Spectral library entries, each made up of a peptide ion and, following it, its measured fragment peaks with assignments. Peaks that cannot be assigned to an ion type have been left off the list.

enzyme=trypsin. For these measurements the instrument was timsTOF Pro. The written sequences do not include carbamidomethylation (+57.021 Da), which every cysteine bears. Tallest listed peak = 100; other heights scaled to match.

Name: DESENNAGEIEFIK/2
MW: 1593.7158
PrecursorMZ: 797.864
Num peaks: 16
245.07 4 b2
332.11 4 b3
443.14 8 b4-H2O
536.30 17 y4
649.39 12 y5
672.21 12 b6-NH3
689.23 11 b6
743.25 12 b7-NH3
760.27 18 b7
778.43 14 y6
789.35 9 precursor-NH3 2+
835.45 100 y7
906.49 53 y8
1020.53 35 y9
1134.57 36 y10
1350.66 24 y12
Probability: 0.99